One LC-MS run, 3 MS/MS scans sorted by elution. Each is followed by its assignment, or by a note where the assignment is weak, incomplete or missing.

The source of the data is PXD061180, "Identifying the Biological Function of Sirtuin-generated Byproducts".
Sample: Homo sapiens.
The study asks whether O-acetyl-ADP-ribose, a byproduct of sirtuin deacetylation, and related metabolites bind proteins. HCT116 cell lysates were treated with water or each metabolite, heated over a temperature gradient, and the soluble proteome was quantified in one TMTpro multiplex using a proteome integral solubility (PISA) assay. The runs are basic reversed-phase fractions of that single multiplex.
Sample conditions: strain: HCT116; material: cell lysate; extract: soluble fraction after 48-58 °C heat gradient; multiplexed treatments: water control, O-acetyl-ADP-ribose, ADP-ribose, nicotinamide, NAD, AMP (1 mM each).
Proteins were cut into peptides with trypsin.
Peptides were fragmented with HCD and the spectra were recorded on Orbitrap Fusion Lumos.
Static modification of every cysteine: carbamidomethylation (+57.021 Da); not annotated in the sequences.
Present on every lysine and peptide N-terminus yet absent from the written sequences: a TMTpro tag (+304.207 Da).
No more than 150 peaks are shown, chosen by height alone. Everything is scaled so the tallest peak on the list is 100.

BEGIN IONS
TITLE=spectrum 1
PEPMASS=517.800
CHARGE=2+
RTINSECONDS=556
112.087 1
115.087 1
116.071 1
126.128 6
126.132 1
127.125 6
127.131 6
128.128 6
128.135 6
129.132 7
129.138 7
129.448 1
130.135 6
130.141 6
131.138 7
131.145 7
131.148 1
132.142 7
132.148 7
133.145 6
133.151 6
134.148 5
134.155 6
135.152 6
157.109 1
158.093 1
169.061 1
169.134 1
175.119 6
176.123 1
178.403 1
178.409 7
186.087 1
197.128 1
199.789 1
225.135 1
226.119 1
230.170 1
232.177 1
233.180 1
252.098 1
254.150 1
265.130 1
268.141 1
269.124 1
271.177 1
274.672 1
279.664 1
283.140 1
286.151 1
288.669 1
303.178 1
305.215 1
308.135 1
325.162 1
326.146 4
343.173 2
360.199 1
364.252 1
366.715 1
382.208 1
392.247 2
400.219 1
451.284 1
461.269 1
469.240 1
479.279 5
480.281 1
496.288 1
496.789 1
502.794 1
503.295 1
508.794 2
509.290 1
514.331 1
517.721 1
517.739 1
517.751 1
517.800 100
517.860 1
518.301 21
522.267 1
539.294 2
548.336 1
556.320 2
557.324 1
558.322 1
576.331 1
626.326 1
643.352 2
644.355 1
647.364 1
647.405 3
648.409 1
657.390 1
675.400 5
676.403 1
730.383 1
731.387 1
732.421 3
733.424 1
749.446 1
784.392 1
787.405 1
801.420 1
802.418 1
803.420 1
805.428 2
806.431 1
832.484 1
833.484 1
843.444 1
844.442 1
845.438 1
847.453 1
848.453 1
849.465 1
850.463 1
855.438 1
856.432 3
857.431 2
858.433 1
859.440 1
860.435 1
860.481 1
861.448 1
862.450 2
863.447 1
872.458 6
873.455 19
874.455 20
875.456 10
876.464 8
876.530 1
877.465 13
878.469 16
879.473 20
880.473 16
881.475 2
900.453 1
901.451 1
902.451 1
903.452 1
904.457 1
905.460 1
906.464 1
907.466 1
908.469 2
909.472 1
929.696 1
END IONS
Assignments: imm R-NH3 112.087 | reporter 126.128 | reporter 126.132 | reporter 127.125 | reporter 127.131 | reporter 128.128 | reporter 128.135 | reporter 129.132 | reporter 129.138 | reporter 130.135 | reporter 130.141 | reporter 131.138 | reporter 131.145 | reporter 131.148 | reporter 132.142 | reporter 132.148 | reporter 133.145 | reporter 133.151 | reporter 134.148 | reporter 134.155 | reporter 135.152 | y1-H2O 157.109 | y1-NH3 158.093 | y1 175.119 | y1 iso1 176.123 | internal PVG 254.150 | y2-NH3 286.151 | y2 303.178 | cleaved tag 305.215 | y3-NH3 343.173 | y3 360.199 | a1 364.252 | internal PVGQ 382.208 | b1 392.247 | a2 451.284 | b2-H2O 461.269 | b2 479.279 | b2 iso1 480.281 | precursor-H2O^2 508.794 | precursor-NH3^2 509.290 | precursor^2 517.800 | precursor^2 iso1 518.301 | y5-NH3 539.294 | a3 548.336 | y5 556.320 | y5 iso1 557.324 | b3 576.331 | y6-NH3 626.326 | y6 643.352 | y6 iso1 644.355 | a4 647.405 | a4 iso1 648.409 | b4-H2O 657.390 | b4 675.400 | b4 iso1 676.403 | b5 732.421 | b5 iso1 733.424 | a6 832.484 | a6 iso1 833.484 | b6 860.481
Matches:
- SSPVGQR | firm, 99%
Elemental formula: C37[13C]7H76N12[15N]2O14 | Intensity explained: 60% | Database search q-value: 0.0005 | Order taken from the database: none

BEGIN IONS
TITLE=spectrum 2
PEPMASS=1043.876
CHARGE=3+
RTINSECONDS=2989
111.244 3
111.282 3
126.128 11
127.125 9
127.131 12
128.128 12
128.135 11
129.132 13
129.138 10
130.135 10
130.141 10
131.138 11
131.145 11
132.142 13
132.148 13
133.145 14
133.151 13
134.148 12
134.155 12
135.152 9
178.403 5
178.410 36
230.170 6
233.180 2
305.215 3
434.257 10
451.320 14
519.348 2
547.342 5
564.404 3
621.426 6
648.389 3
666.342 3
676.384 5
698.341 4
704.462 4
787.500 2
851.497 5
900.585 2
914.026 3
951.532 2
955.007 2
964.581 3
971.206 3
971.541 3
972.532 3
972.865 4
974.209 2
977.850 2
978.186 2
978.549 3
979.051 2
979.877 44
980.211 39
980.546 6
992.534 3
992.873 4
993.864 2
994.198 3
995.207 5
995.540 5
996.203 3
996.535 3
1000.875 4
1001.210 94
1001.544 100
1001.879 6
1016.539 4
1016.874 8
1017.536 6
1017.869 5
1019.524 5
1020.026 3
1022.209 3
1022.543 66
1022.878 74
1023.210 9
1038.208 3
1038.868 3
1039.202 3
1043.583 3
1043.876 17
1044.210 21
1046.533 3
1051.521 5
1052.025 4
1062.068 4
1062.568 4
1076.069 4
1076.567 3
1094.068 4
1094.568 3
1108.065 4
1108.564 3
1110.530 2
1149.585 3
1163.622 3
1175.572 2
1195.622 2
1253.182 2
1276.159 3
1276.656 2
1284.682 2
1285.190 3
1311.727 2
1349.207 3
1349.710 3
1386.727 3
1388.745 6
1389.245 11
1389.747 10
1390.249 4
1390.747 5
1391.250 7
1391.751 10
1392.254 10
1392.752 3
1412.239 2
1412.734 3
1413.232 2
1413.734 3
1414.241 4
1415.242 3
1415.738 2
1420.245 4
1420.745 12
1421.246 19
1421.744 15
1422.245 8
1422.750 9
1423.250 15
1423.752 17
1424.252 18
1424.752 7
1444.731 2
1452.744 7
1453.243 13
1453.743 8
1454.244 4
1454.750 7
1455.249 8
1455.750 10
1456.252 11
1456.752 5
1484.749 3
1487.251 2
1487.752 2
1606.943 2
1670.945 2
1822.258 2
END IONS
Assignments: reporter 126.128 | reporter 127.125 | reporter 127.131 | reporter 128.128 | reporter 128.135 | reporter 129.132 | reporter 129.138 | reporter 130.135 | reporter 130.141 | reporter 131.138 | reporter 131.145 | reporter 132.142 | reporter 132.148 | reporter 133.145 | reporter 133.151 | reporter 134.148 | reporter 134.155 | reporter 135.152 | cleaved tag 305.215 | b1 434.257 | y1 451.320 | a2 519.348 | b2 547.342 | y2 564.404 | y3 621.426 | a3 648.389 | b3 676.384 | b9^2 698.341 | precursor-CH4SO^3 1022.543 | precursor-CH4SO^3 iso1 1022.878 | precursor-CH4SO^3 iso2 1023.210 | precursor^3 1043.876 | precursor^3 iso1 1044.210 | b7-CH4SO 1046.533 | b16^2 1051.521 | b16^2 iso1 1052.025 | b17^2 1108.065 | b17^2 iso1 1108.564 | b7 1110.530 | b8-CH4SO 1175.572
Matches:
- EIEM(+15.99)ASEERPPAQALEIMM(+31.99)GLK | speculative, 20%
- EIEM(+15.99)ASEERPPAQALEIM(+31.99)MGLK | speculative, 20%
- something else | tentative, 60%
Localization is not certain.

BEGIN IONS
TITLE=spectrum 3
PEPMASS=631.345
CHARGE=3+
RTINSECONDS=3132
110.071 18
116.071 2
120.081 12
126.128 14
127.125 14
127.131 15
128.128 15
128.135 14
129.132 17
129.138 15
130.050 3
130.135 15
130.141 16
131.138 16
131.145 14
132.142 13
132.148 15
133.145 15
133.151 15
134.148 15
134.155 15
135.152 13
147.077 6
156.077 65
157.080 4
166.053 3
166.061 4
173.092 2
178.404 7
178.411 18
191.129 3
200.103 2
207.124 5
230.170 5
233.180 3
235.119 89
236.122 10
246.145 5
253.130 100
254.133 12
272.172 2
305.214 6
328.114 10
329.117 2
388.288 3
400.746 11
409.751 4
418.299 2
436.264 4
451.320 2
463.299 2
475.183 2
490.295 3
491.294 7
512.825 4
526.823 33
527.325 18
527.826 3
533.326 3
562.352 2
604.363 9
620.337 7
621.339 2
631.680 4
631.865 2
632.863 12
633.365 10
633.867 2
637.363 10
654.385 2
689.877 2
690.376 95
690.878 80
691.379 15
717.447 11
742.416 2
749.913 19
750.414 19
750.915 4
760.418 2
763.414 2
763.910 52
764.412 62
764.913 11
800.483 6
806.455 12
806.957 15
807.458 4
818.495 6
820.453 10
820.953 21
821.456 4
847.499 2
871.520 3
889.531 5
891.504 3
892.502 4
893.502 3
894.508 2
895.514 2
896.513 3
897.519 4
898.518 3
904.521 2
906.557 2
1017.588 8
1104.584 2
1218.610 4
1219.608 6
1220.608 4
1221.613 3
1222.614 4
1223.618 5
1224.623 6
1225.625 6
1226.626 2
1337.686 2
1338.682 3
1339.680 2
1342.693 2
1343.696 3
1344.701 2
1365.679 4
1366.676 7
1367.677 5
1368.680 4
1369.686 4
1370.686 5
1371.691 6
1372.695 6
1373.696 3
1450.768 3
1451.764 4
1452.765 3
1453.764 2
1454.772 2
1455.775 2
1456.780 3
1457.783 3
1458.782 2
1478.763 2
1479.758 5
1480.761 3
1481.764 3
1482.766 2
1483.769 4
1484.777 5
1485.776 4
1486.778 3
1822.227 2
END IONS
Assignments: imm H 110.071 | imm F 120.081 | reporter 126.128 | reporter 127.125 | reporter 127.131 | reporter 128.128 | reporter 128.135 | reporter 129.132 | reporter 129.138 | reporter 130.135 | reporter 130.141 | reporter 131.138 | reporter 131.145 | reporter 132.142 | reporter 132.148 | reporter 133.145 | reporter 133.151 | reporter 134.148 | reporter 134.155 | reporter 135.152 | y1 156.077 | y1 iso1 157.080 | y2-H2O 235.119 | y2-H2O iso1 236.122 | y2 253.130 | y2 iso1 254.133 | cleaved tag 305.214 | internal PDD 328.114 | internal PDD iso1 329.117 | a1 463.299 | internal PDDF 475.183 | b1 491.294 | b3^2 526.823 | b3^2 iso1 527.325 | b3^2 iso2 527.826 | internal EK 562.352 | b2 620.337 | b2 iso1 621.339 | b6^2 690.376 | b6^2 iso1 690.878 | b6^2 iso2 691.379 | internal KPDD 760.418 | b7^2 763.910 | b7^2 iso1 764.412 | b7^2 iso2 764.913 | b8^2 820.453
Matches:
- WEKPDDFIPH | firm, 99%
Elemental formula: C77[13C]14H132N16[15N]4O23 | Intensity explained: 67% | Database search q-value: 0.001 | Order taken from the database: P4-D6